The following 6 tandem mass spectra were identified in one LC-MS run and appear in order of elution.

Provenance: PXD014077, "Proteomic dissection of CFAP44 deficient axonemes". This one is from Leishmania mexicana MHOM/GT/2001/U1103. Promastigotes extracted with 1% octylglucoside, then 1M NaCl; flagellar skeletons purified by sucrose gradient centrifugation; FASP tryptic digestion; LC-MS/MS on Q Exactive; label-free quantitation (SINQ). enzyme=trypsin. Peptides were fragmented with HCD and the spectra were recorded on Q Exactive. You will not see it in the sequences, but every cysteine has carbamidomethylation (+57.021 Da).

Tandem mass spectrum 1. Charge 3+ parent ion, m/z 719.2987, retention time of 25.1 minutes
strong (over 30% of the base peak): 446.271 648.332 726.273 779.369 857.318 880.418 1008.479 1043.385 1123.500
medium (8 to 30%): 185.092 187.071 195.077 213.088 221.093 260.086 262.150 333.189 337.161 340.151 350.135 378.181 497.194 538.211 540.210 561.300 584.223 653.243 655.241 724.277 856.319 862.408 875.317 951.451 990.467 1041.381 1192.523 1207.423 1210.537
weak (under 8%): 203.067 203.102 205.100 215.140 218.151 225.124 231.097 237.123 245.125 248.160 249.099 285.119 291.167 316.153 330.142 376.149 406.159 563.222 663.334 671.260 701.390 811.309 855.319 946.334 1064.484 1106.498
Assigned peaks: 262.150 y2+ +SR; 333.189 y3+ +A; 446.271 y4+ +L; 561.300 y5+ +D; 648.332 y6+ +S; 779.369 y7+ +M; 880.418 y8+ +T; 951.451 y9+ +A; 1008.479 y10+ +G; 1123.500 y11+ +D; 1210.537 y12+ +S; 337.161 b3+ +AQH; 497.194 b4+ +C; 249.099 b4++; 584.223 b5+ +S; 671.260 b6+ +S; 875.317 b8+ +M[+15.9949]G; 946.334 b9+ +A; 245.125 y2-NH3+; 316.153 y6-NH3++; 862.408 y8-H2O+; 990.467 y10-H2O+; 1192.523 y12-H2O+; 653.243 b6-H2O+; 811.309 b8-CH4SO+; 203.067 internal-SD; 260.086 internal-SDG
Peptide call: AQHCSSM[+15.9949]GASDGATMSDLASR
Assignment confidence: near certain, 99%
Calculated monoisotopic mass: 2154.8729 Da; Cleavages seen: 16 of 20; Organism: Leishmania mexicana; Order not fixed by the main ion series: A1-H3, M7-G8, S20-R21
Probable second peptide in the scan: ETYGEMADCCAK [z=2] - 218.151 y2+; 231.097 b2+; 378.181 y3+; 538.211 y4+; 724.277 y6+; 855.319 y7+; 1041.381 y9+

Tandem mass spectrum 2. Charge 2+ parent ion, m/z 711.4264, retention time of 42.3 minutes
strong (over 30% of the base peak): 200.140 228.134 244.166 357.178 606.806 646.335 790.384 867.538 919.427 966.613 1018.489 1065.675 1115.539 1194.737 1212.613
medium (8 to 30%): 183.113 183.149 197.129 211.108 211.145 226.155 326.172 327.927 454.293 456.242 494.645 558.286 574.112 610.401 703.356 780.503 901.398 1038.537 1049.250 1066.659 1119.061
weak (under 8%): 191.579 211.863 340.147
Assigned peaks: 244.166 y2+ +PK; 610.401 y5+ +RPL; 780.503 y7+ +VA; 867.538 y8+ +S; 966.613 y9+ +V; 1065.675 y10+ +V; 1194.737 y11+ +E; 228.134 b2+ +NL; 357.178 b3+ +E; 456.242 b4+ +V; 226.155 y2-H2O+; 211.108 b2-NH3+; 340.147 b3-NH3+; 200.140 a2+
Peptide call: NLEVVSVARPLPK
Assignment confidence: near certain, 99%
Calculated monoisotopic mass: 1420.8402 Da; Cleavages seen: 7 of 12; Organism: Leishmania mexicana; Order not fixed by the main ion series: N1-L2, V7-A8, R9-L11, P12-K13
Probable second peptide in the scan: PLPPVESGPAAMTR [z=2] - 211.145 b2+; 646.335 y6+; 703.356 y7+; 790.384 y8+; 919.427 y9+

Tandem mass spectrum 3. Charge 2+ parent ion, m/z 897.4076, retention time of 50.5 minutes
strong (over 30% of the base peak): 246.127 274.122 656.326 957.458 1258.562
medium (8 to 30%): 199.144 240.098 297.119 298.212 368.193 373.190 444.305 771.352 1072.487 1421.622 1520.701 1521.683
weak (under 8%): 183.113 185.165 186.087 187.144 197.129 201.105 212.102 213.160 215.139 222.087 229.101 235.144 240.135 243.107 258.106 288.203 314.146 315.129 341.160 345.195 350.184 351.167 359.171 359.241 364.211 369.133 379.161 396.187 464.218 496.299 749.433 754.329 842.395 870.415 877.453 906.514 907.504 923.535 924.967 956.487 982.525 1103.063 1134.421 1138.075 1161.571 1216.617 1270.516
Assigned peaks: 288.203 y2+ +IR; 359.241 y3+ +A; 496.299 y4+ +H; 656.326 y5+ +C; 771.352 y6+ +D; 870.415 y7+ +V; 957.458 y8+ +S; 1072.487 y9+ +D; 1258.562 y10+ +W; 1421.622 y11+ +Y; 1520.701 y12+ +V; 274.122 b2+ +CI; 373.190 b3+ +V; 754.329 y6-NH3+; 246.127 a2+; 345.195 a3+; 185.165 internal-IV-CO; 213.160 internal-IV; 369.133 internal-CHA
Peptide call: CIVYWDSVDCHAIR
Assignment confidence: near certain, 99%
Calculated monoisotopic mass: 1792.8025 Da; Cleavages seen: 11 of 13; Organism: Leishmania mexicana; Order not fixed by the main ion series: C1-I2, I13-R14

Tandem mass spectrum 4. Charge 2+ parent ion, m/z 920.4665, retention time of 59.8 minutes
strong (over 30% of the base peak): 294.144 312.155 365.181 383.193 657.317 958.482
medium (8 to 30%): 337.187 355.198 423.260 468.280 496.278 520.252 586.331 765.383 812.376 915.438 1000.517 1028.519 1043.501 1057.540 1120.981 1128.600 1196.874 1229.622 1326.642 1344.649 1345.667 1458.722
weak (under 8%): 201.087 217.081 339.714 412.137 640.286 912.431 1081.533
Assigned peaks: 520.252 y4+; 657.317 y5+ +H; 958.482 y8+ +STL; 1057.540 y9+ +V; 1128.600 y10+ +A; 1229.622 y11+ +T; 1344.649 y12+ +D; 312.155 b3+ +[-17.0265]-QVT; 383.193 b4+ +A; 496.278 b5+ +I; 640.286 y5-NH3+; 1326.642 y12-H2O+; 294.144 b3-H2O+; 365.181 b4-H2O+; 765.383 b8-H2O+; 355.198 a4+; 468.280 a5+; 217.081 internal-DT; 412.137 internal-HCN
Peptide call: [-17.0265]-QVTAIDTAVSTLHCNVK
Assignment confidence: near certain, 99%
Calculated monoisotopic mass: 1838.9196 Da; Cleavages seen: 9 of 16; Organism: Leishmania mexicana; Order not fixed by the main ion series: Q1-T3, S10-L12, C14-K17

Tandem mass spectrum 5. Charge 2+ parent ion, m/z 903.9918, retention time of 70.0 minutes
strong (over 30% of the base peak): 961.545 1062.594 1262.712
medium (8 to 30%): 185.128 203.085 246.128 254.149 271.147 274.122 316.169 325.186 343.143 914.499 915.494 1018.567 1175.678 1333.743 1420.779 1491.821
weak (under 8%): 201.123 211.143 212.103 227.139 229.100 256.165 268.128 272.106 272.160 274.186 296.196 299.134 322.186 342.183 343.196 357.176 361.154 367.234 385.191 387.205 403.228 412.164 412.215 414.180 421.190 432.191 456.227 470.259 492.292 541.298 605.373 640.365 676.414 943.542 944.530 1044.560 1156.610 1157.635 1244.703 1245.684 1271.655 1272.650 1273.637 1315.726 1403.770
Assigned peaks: 322.186 y2+ +FR; 492.292 y4+ +AV; 605.373 y5+ +L; 676.414 y6+ +A; 961.545 y9+ +PST; 1062.594 y10+ +T; 1175.678 y11+ +L; 1262.712 y12+ +S; 1333.743 y13+ +A; 1420.779 y14+ +S; 1491.821 y15+ +A; 185.128 b2+ +IA; 316.169 b3+ +M; 387.205 b4+ +A; 943.542 y9-H2O+; 1244.703 y12-H2O+; 1245.684 y12-NH3+; 1315.726 y13-H2O+; 456.227 b5-H2O+; 201.123 internal-SL; 203.085 internal-AM; 254.149 internal-ASL-H2O; 256.165 internal-ALA; 272.160 internal-ASL; 357.176 internal-PSTA; 361.154 internal-AMAS; 470.259 internal-PSTAL; 541.298 internal-PSTALA
Peptide call: IAMASASLTPSTALAVFR
Assignment confidence: near certain, 99%
Calculated monoisotopic mass: 1805.9710 Da; Cleavages seen: 12 of 17; Organism: Leishmania mexicana; Order not fixed by the main ion series: I1-A2, P10-T12, A15-V16, F17-R18
Probable second peptide in the scan: CIFLDLEPTVVDEVR [z=2] - 274.122 b2+; 274.186 y2+; 403.228 y3+; 421.190 b3+; 914.499 y8+; 1271.655 y11+

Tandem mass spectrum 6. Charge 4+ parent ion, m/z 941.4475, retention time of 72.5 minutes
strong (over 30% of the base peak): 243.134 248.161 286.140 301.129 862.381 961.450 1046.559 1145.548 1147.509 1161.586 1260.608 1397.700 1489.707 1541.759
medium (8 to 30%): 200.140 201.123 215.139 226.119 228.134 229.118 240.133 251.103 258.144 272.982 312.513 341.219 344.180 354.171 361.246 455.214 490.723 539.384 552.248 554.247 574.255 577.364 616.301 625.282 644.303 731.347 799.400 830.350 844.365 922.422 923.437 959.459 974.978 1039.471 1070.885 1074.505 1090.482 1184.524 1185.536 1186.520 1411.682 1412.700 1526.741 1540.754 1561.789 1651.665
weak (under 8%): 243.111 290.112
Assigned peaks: 248.161 y2+ +TK; 361.246 y3+ +I; 1046.559 y10+; 1161.586 y11+ +D; 1397.700 y13+ +HV; 974.978 y18++; 243.134 b2+ +LE; 344.180 b3+ +T; 644.303 b5+ +YH; 731.347 b6+ +S; 862.381 b7+ +M; 961.450 b8+ +V; 1090.482 b9+ +E; 1147.509 b10+ +G; 574.255 b10++; 1260.608 b11+ +L; 844.365 b7-H2O+; 215.139 a2+; 201.123 internal-SI; 229.118 internal-VE; 240.133 internal-GSI-H2O; 258.144 internal-GSI; 286.140 internal-VEG; 301.129 internal-YH
Peptide call: LETYHSMVEGLLDYYGSIMYHVDGNRSEAAITK
Assignment confidence: very likely, 90%
Calculated monoisotopic mass: 3761.7705 Da; Cleavages seen: 15 of 32; Organism: Leishmania mexicana; Order not fixed by the main ion series: L1-E2, Y4-H5, L12-Y15, G16-Y20, H21-V22, G24-A30, T32-K33